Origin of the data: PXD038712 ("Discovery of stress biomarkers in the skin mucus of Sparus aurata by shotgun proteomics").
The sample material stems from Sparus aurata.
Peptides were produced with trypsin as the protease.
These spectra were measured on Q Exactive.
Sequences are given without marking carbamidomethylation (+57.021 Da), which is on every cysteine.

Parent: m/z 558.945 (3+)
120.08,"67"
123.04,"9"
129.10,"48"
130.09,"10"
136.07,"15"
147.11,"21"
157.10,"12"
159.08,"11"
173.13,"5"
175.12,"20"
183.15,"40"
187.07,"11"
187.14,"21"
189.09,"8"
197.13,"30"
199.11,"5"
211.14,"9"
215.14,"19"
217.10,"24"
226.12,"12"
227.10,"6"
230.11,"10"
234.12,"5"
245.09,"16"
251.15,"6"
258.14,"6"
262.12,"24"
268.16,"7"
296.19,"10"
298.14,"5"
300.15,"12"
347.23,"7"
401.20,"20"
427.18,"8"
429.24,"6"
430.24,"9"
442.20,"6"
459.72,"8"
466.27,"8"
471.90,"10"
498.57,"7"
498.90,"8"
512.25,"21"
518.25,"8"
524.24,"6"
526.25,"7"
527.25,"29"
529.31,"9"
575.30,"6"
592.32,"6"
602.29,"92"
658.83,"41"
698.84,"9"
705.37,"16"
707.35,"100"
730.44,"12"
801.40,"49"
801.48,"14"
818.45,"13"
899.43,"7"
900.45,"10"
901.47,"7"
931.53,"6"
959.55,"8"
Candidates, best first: {"FNPIGVENTEENRR": "90%"}
Mods: none
Calculated mass: 1673.8121 Da
Intensity explained: 39%
Backbone bonds with an ion: 6 of 13
Protein's organism: Sparus aurata
Neutral mass: 1673.813 Da
Marked peaks:
120.08,"67" imm(F)
123.04,"9" n/a
129.10,"48" n/a
130.09,"10" n/a
136.07,"15" n/a
147.11,"21" n/a
157.10,"12" n/a
159.08,"11" n/a
173.13,"5" n/a
175.12,"20" y1
183.15,"40" n/a
187.07,"11" n/a
187.14,"21" n/a
189.09,"8" n/a
197.13,"30" n/a
199.11,"5" n/a
211.14,"9" n/a
215.14,"19" n/a
217.10,"24" n/a
226.12,"12" n/a
227.10,"6" n/a
230.11,"10" n/a
234.12,"5" a2
245.09,"16" b2-NH3
251.15,"6" n/a
258.14,"6" n/a
262.12,"24" b2
268.16,"7" int(PIG)
296.19,"10" n/a
298.14,"5" n/a
300.15,"12" n/a
347.23,"7" n/a
401.20,"20" n/a
427.18,"8" n/a
429.24,"6" n/a
430.24,"9" n/a
442.20,"6" n/a
459.72,"8" y7++
466.27,"8" n/a
471.90,"10" y12+++
498.57,"7" n/a
498.90,"8" n/a
512.25,"21" b5-NH3
518.25,"8" n/a
524.24,"6" y8++
526.25,"7" n/a
527.25,"29" n/a
529.31,"9" n/a
575.30,"6" n/a
592.32,"6" n/a
602.29,"92" y10++
658.83,"41" y11++
698.84,"9" y12-NH3++
705.37,"16" n/a
707.35,"100" y12++
730.44,"12" n/a
801.40,"49" n/a
801.48,"14" n/a
818.45,"13" n/a
899.43,"7" n/a
900.45,"10" n/a
901.47,"7" n/a
931.53,"6" n/a
959.55,"8" n/a